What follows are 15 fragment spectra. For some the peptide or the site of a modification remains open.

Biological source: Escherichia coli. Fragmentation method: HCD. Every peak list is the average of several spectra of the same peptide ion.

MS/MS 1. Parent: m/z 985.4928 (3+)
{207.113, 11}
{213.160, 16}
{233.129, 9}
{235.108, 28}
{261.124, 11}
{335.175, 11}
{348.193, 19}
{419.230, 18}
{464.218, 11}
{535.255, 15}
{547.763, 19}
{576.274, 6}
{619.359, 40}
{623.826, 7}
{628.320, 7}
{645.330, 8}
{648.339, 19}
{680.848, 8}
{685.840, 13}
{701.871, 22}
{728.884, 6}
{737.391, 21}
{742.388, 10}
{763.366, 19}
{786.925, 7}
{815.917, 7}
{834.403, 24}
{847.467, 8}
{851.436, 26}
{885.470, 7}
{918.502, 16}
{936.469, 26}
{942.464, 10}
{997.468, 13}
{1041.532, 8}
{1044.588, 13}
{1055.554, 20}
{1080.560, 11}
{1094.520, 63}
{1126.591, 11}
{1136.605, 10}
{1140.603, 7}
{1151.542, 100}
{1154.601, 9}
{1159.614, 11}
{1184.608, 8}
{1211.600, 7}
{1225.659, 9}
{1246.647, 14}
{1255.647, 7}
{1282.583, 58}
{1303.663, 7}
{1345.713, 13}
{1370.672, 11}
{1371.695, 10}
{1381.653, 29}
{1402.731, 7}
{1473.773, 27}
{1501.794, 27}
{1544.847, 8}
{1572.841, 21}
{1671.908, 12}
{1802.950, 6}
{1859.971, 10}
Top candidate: YAIALN[Deamidated]LERDSVGAVVMGPYADLAEGMK (confidence 0.85); else YAIALNLER[Deamidated]DSVGAVVMGPYADLAEGMK (confidence 0.15)
Mods: deamidation on N6; Monoisotopic mass: 2953.4565 Da
Identified fragments, assuming the first: y11 1151.54 | y10 1094.52 | y12 1282.58 | y13 1381.65 | b2 235.11 | y8 834.40 | y6 648.34 | y10++ 547.76 | b3 348.19 | y7 763.37 | b4 419.23 | y5 535.26 | y9 997.47 | a2 207.11 | y2-NH3 261.12 | y3 335.18 | y4 464.22 | y11++ 576.27

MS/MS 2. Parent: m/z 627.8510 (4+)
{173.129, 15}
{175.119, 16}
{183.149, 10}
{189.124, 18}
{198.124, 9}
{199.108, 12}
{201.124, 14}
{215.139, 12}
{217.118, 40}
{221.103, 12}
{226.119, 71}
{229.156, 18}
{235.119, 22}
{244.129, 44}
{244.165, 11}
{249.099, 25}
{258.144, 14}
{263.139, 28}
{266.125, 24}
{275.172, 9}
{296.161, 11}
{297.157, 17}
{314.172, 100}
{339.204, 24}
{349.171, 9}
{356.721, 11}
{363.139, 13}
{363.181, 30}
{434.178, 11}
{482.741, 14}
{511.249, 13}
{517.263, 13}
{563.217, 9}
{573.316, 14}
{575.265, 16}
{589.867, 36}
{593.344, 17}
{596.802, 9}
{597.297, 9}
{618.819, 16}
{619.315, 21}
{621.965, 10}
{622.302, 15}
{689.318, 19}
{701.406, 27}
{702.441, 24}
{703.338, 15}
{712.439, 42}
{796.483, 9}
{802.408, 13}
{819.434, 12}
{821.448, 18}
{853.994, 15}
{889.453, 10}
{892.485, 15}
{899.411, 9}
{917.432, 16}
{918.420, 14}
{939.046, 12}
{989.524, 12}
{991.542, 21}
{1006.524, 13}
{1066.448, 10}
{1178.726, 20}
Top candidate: YDKPQAVDSTPKPQLKPQLVQK (confidence 0.90)
Mods: none; Monoisotopic mass: 2507.3748 Da
Identified fragments: y6 712.44 | y10++ 589.87 | y19+++ 701.41 | internal PQL 339.20 | y12++ 702.44 | y10 1178.73 | internal PQA 297.16 | b8 917.43 | b6 703.34 | y15++ 853.99 | y2-NH3 258.14 | b7 802.41 | internal PQAVD 511.25 | y17++ 939.05 | y4++ 244.17 | y6++ 356.72 | a8 889.45 | y14++ 796.48 | y2 275.17

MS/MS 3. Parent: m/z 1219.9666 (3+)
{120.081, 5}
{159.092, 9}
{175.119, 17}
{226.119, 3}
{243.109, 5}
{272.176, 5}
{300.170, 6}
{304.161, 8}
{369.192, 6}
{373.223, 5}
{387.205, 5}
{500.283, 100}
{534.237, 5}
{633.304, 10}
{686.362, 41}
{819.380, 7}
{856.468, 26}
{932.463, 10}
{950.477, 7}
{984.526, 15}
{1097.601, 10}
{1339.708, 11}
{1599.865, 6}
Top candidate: WLSYPGFVPQLGNNADSVIFINQLQGLWPVER (confidence 0.90)
Mods: none; Monoisotopic mass: 3656.8780 Da
Identified fragments: y4 500.28 | y5 686.36 | y7 856.47 | y1 175.12 | y8 984.53 | y11 1339.71 | y9 1097.60 | b8-H2O 932.46 | immonium W 159.09 | y2 304.16 | b8 950.48 | b3-H2O 369.19 | y13 1599.87 | b2 300.17 | a2 272.18 | internal NQ 243.11 | immonium F 120.08 | b3 387.21 | internal PQ 226.12

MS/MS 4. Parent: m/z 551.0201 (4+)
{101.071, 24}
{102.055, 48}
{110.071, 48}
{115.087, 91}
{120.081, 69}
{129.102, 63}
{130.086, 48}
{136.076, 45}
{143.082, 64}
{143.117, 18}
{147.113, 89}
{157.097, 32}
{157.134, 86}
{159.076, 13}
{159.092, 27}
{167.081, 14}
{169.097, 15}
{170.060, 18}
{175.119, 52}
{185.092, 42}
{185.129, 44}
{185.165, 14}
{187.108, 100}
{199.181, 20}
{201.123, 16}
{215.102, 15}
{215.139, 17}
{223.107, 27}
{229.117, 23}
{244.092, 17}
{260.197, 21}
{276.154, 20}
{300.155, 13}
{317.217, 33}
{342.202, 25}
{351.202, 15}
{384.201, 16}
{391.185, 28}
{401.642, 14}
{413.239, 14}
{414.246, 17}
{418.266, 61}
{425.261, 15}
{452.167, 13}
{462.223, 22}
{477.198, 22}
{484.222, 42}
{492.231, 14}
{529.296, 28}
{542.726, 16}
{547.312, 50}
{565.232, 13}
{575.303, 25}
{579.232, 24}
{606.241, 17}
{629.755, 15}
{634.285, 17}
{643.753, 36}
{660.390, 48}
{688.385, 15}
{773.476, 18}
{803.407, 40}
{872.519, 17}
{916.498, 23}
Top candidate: AAPSYEELSNSQELLETGIK, carrying a sodium ion in place of a proton (+21.982 Da) at an undetermined site (confidence 0.90)
Identified fragments: a2 115.09 | y1 147.11 | b2 143.08 | y1-H2O 129.10 | y4 418.27 | y5 547.31 | y6 660.39 | y1-NH3 130.09 | immonium E 102.06 | immonium Y 136.08 | y3 317.22 | y5-H2O 529.30 | immonium Q 101.07 | internal PSYE 477.20 | y2 260.20 | y7 773.48 | y4-NH3++ 201.12

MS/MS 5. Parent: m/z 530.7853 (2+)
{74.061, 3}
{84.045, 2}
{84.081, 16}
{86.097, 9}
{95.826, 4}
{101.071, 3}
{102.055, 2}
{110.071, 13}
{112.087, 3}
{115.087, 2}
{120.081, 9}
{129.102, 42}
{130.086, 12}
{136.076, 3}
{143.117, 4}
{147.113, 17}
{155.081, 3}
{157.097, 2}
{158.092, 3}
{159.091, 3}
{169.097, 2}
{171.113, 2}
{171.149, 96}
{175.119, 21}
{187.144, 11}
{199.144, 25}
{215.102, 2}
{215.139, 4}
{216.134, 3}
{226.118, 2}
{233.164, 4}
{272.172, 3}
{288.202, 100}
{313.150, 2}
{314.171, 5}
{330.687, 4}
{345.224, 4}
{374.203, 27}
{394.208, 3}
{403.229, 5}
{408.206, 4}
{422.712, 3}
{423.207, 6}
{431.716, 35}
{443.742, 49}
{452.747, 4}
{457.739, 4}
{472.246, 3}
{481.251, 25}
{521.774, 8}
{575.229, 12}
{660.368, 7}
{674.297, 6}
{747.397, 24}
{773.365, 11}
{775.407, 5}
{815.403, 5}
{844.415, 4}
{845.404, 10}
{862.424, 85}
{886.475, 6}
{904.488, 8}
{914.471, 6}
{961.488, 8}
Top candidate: VVN[Deamidated]SKEDIR (confidence 0.99)
Mods: deamidation on N3; Monoisotopic mass: 1059.5560 Da
Identified fragments: y2 288.20 | a2 171.15 | y7 862.42 | y7++ 431.72 | y6++ 374.20 | b2 199.14 | y8++ 481.25 | y6 747.40 | y1 175.12 | immonium K-NH3 84.08 | b7 773.37 | y7-NH3 845.40 | immonium L/I 86.10 | y8 961.49 | precursor-H2O++ 521.77 | y5 660.37 | y7-NH3++ 423.21 | y3 403.23 | b3 314.17 | y7-H2O 844.42 | y5++ 330.69 | internal SK 216.13 | immonium R-NH3 112.09 | y8-H2O++ 472.25 | y1-NH3 158.09 | y7-H2O++ 422.71 | immonium E-H2O 84.05 | internal VN[Deamidated] 215.10 | immonium E 102.06

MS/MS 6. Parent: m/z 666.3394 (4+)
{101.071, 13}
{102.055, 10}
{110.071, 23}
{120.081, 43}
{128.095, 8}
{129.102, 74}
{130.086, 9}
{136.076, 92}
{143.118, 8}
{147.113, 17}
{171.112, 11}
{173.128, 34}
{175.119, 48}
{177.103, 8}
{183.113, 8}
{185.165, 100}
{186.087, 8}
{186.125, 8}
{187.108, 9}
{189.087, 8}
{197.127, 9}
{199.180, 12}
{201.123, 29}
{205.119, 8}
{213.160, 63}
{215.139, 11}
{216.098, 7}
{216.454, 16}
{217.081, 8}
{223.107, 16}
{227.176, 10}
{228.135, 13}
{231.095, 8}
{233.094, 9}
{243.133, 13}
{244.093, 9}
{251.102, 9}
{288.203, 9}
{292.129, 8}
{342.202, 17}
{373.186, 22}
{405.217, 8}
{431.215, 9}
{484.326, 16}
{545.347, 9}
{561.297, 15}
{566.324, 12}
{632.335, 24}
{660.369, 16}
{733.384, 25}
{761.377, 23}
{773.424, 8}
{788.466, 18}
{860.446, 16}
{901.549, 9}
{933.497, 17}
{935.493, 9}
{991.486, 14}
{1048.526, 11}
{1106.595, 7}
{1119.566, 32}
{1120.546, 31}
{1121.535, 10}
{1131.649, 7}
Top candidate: YSGFLNN[Deamidated]YSDLKETTSATGKPVLR (confidence 0.30); else YSGFLN[Deamidated]NYSDLKETTSATGKPVLR (confidence 0.30); else other (confidence 0.40)
Identified fragments, assuming the first: immonium Y 136.08 | y1 175.12 | immonium F 120.08 | y17++ 933.50 | y4 484.33 | a2 223.11 | immonium E 102.06 | b2-H2O 233.09 | b2 251.10 | y2 288.20 | internal SGFL 405.22 | internal SGF 292.13

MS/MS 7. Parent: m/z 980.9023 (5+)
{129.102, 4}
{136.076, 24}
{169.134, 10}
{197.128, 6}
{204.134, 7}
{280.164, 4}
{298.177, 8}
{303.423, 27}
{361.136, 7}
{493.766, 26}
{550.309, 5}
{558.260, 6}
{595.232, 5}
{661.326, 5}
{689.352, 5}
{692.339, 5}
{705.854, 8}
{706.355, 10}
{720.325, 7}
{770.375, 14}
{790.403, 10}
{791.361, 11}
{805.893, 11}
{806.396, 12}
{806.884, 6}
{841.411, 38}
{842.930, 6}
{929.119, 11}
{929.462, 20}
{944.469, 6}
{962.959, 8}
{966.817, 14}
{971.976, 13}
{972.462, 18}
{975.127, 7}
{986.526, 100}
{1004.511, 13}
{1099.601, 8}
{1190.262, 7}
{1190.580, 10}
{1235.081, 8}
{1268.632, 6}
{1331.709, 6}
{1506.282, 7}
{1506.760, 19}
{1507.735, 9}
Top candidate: YKRQVSGDEAYLEAAPLAELHAPAGM[Oxidation]ILPVTSGDYAIPVTNGSGAVGK (confidence 0.90)
Mods: oxidation on M26; Monoisotopic mass: 4899.4753 Da
Identified fragments: y11 986.53 | b15++ 841.41 | y11++ 493.77 | immonium Y 136.08 | b26+++ M+1 929.46 | b28++ M+1 1506.76 | b13++ 770.38 | b27+++ 966.82 | b28+++ 1004.51 | b14++ M+1 806.40 | b26+++ 929.12 | b14++ 805.89 | b12++ M+1 706.36 | y9 790.40 | internal PV-CO 169.13 | b12++ 705.85 | y12 1099.60 | internal PVT 298.18 | internal TSGD 361.14 | b28++ 1506.28 | y2 204.13 | internal PV 197.13 | b14++ M+2 806.88 | y8 689.35 | y12++ 550.31 | y1-H2O 129.10 | internal PVT-H2O 280.16

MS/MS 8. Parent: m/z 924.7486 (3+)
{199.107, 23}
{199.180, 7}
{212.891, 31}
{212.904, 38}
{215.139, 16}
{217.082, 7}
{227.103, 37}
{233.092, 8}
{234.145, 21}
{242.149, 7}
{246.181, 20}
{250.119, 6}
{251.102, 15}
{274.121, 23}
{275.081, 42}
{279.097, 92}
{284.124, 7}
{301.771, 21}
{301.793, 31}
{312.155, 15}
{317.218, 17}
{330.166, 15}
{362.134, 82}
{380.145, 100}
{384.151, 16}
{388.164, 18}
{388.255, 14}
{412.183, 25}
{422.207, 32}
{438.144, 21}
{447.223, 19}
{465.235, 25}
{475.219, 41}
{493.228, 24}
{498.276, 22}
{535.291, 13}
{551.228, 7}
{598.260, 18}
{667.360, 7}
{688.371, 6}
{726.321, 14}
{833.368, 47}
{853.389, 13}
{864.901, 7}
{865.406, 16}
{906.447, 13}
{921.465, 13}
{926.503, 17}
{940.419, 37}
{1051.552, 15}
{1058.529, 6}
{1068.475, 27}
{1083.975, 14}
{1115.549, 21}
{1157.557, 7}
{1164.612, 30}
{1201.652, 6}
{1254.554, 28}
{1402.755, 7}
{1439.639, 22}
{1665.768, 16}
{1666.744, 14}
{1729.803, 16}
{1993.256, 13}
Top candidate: YDTIIC[Carbamidomethyl]NYPN[Deamidated]GDMVGHTGVM[Oxidation]EAAVK (confidence 0.85); else other (confidence 0.15)
Mods: carbamidomethylation on C6, deamidation on N10 and oxidation on M20; Monoisotopic mass: 2771.2241 Da
Identified fragments: b3 380.15 | b2 279.10 | b3-H2O 362.13 | b4-H2O 475.22 | a4 465.24 | b4 493.23 | y11 1115.55 | internal C[Carbamidomethyl]NY 438.14 | y2 246.18 | internal IC[Carbamidomethyl]N 388.16 | y3 317.22 | y17 1729.80 | y17-CH4SO 1665.77 | y17++ 865.41 | y11-CH4SO 1051.55 | a2 251.10 | internal DTI 330.17 | internal DTI-H2O 312.16 | y17-CH4SO M+1 1666.74 | y4 388.26 | y20++ 1083.98 | y9 921.47 | internal IC[Carbamidomethyl]NY 551.23 | internal AAV 242.15 | y10 1058.53

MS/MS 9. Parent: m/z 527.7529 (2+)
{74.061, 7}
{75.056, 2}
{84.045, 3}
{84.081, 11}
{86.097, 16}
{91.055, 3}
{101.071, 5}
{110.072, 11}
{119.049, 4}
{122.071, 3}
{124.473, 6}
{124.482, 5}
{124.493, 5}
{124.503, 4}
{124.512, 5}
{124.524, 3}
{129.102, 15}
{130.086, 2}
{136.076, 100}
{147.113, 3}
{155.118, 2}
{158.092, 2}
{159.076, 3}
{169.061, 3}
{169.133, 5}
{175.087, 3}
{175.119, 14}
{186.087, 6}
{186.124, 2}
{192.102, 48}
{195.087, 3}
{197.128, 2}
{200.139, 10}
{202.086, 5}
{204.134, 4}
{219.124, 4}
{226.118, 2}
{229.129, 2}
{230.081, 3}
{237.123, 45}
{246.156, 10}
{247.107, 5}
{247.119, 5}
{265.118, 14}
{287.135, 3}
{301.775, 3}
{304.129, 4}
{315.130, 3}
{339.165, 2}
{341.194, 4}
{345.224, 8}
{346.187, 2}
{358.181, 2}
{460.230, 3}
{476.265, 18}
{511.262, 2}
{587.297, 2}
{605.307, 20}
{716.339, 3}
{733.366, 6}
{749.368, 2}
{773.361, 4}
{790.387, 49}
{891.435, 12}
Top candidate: YTGQEMVAR (confidence 0.99)
Mods: none; Monoisotopic mass: 1053.4913 Da
Identified fragments: immonium Y 136.08 | y7 790.39 | a2 237.12 | y5 605.31 | y4 476.27 | b2 265.12 | y1 175.12 | y8 891.44 | y2 246.16 | y3 345.22 | immonium T 74.06 | y6 733.37 | internal GQ 186.09 | b2-H2O 247.11 | immonium Q 101.07 | b3-H2O 304.13 | y7-NH3 773.36 | internal GQE 315.13 | immonium E-H2O 84.05 | internal TG 159.08 | internal TGQ 287.14 | y6-NH3 716.34 | y2-NH3 229.13 | y1-NH3 158.09 | y5-H2O 587.30 | y6-H2O++ 358.18

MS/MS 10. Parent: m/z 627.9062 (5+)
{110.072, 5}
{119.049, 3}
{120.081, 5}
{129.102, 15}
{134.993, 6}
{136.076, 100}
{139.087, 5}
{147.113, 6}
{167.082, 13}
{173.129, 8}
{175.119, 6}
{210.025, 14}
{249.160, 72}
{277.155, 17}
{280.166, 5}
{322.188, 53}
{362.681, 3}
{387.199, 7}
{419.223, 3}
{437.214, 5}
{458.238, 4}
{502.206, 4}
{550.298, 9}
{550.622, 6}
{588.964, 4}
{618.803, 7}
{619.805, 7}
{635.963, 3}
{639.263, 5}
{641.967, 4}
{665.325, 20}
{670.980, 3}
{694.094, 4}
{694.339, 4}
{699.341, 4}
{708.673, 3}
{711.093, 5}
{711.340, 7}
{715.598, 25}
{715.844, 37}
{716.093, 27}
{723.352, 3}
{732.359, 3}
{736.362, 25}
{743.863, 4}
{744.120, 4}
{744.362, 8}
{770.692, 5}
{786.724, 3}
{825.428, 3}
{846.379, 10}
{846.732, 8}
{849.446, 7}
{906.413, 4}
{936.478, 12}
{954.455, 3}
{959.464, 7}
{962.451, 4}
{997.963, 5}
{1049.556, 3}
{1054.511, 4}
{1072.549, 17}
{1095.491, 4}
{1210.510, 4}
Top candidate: YLSGYGHHIIDDDGGKDDKLSLADIDFR (confidence 0.99)
Mods: none; Monoisotopic mass: 3134.4945 Da
Identified fragments: immonium Y 136.08 | a2 249.16 | y2 322.19 | y6 736.36 | y5 665.33 | b2 277.16 | y8 936.48 | y4 550.30 | y7 849.45 | b11-H2O++ 619.81 | y1 175.12 | y15+++ 550.62 | immonium F 120.08 | y3 437.21 | y18++ 997.96 | immonium H 110.07 | y16+++ 588.96 | y19++ 1054.51 | y9 1049.56 | y15++ 825.43 | y21+++ 786.72

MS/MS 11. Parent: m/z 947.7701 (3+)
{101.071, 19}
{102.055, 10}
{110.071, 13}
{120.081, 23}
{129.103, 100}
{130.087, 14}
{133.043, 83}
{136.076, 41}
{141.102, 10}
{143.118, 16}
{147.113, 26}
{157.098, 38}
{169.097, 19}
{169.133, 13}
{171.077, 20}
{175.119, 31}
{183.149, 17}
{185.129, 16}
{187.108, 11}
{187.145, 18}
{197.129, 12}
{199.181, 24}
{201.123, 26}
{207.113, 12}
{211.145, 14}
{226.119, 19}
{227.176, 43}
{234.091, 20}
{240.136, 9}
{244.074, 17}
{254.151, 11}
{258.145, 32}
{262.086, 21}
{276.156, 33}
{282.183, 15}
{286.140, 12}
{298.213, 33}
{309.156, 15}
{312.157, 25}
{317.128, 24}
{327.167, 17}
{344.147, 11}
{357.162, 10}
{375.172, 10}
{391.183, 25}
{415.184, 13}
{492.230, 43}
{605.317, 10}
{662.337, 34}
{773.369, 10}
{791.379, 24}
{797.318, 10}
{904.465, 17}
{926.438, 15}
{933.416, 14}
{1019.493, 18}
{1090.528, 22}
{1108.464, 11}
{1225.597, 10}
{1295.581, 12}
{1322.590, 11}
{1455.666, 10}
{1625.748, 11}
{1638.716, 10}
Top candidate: GVC[Carbamidomethyl]TLEDLAEQGIDDLADIEGLTDEK plus a sodium ion in place of a proton (+21.982 Da), site not determined (confidence 0.99)
Identified fragments: a2 129.10 | immonium C(cam) 133.04 | y4 492.23 | b2 157.10 | y6 662.34 | y2 276.16 | y2-H2O 258.15 | y1 147.11 | y3 391.18 | y7 791.38 | b3 317.13 | y10 1090.53 | immonium Q 101.07 | y9 1019.49 | y8 904.47 | y17-NH3++ 933.42 | y1-NH3 130.09 | internal DIEG 415.18 | internal GID 286.14 | y15 1625.75 | internal C[Carbamidomethyl]TL-H2O 357.16 | immonium E 102.06 | y5 605.32 | y7-H2O 773.37 | internal C[Carbamidomethyl]TL 375.17

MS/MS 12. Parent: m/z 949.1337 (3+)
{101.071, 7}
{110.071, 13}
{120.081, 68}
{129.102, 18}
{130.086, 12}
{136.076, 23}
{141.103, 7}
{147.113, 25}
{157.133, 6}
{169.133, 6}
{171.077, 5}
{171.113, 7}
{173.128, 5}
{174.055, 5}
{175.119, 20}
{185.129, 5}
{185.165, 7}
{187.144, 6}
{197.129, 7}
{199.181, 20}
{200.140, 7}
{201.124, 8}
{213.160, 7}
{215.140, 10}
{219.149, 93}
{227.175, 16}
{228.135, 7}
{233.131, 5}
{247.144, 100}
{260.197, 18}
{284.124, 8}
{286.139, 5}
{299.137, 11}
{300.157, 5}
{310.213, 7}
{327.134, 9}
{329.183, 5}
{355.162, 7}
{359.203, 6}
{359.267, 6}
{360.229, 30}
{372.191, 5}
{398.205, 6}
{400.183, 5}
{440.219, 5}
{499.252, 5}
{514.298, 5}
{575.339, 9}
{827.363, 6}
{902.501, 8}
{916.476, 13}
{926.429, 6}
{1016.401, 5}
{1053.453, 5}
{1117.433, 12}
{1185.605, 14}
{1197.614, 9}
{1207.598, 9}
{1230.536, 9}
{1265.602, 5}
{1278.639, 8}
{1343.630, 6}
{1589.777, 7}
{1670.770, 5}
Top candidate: FVLLTSGATVADYNDAPADAQQSEVLK with a sodium ion in place of a proton (+21.982 Da) (unlocalised) (confidence 0.90)
Identified fragments: b2 247.14 | a2 219.15 | immonium F 120.08 | b3 360.23 | y1 147.11 | immonium Y 136.08 | internal LL-CO 199.18 | y2 260.20 | y1-H2O 129.10 | internal LL 227.18 | y1-NH3 130.09 | internal LT 215.14 | y11 1207.60 | y5 575.34 | internal TV 201.12 | internal DAP 284.12 | y12 1278.64 | y8 902.50 | internal VL 213.16 | immonium Q 101.07 | internal LT-H2O 197.13 | internal VL-CO 185.17 | internal DAPA 355.16 | internal VA 171.11 | y3 359.27 | internal LT-CO 187.14 | y15 1670.77 | internal TV-CO 173.13 | internal VAD 286.14 | internal GATV 329.18

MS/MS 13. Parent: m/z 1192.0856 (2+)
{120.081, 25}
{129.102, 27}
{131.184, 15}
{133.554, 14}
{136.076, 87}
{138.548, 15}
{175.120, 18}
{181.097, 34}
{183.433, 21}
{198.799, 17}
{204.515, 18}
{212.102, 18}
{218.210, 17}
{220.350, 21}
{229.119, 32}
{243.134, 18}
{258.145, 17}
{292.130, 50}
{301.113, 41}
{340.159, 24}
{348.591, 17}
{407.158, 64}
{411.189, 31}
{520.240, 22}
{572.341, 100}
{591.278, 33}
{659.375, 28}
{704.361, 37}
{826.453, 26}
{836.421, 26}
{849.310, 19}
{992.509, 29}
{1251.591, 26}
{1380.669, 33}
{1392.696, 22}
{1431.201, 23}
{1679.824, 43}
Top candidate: YQDLAILWN[Deamidated]C[Carbamidomethyl]LGEFSPSLQK (confidence 0.90)
Mods: deamidation on N9 and carbamidomethylation on C10; Monoisotopic mass: 2382.1566 Da
Identified fragments: y5 572.34 | immonium Y 136.08 | b3 407.16 | b2 292.13 | y14 1679.82 | b6 704.36 | y12 1380.67 | b5 591.28 | internal DL 229.12 | y9 992.51 | y6 659.38 | y1-H2O 129.10 | immonium F 120.08 | b4 520.24 | y2-NH3 258.15

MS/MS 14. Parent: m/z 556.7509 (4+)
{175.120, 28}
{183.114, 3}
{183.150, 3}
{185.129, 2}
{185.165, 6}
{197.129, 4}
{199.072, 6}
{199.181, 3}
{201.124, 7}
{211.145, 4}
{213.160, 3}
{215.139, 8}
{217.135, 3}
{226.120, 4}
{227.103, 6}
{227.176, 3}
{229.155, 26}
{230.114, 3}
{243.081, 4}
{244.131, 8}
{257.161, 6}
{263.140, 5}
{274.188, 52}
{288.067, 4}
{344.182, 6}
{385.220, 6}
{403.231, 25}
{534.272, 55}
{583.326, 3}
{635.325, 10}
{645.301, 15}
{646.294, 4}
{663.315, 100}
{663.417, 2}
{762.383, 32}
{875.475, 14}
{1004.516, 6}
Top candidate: C[Carbamidomethyl]DMVDDEELLELVEMEVR (confidence 0.90)
Mods: carbamidomethylation on C1; Monoisotopic mass: 2222.9745 Da
Identified fragments: y5 663.32 | y4 534.27 | y2 274.19 | y6 762.38 | y1 175.12 | y3 403.23 | y5-H2O 645.30 | y7 875.48 | y8 1004.52 | internal LV-CO 185.17 | y3-H2O 385.22 | y2-NH3 257.16 | y5-NH3 646.29 | internal LL-CO 199.18 | internal LV 213.16 | internal LL 227.18

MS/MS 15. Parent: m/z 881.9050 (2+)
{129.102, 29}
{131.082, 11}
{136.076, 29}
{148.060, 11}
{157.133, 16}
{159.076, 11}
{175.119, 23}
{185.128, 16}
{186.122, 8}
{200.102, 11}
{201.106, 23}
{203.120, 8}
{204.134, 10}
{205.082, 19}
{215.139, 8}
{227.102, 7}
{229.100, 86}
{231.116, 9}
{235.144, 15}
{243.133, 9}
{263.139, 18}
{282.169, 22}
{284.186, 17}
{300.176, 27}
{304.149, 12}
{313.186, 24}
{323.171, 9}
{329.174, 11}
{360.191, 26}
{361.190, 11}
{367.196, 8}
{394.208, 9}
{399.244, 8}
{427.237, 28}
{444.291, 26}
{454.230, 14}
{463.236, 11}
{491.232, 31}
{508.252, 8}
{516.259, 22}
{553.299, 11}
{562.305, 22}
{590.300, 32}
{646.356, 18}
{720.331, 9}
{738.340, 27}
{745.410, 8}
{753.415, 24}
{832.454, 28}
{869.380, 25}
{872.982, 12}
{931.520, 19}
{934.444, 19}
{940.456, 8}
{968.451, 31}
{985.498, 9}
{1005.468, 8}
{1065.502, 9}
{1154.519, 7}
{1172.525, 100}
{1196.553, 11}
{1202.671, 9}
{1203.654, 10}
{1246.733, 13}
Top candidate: VYPMVPPGAAN[Deamidated]TEMVGE (confidence 0.90)
Mods: deamidation on N11; Monoisotopic mass: 1761.7954 Da
Identified fragments: b5 590.30 | b4 491.23 | immonium Y 136.08 | b3 360.19 | a5 562.31 | y2 205.08 | b2 263.14 | a2 235.14 | y3 304.15 | y1 148.06 | a4 463.24 | b3 M+1 361.19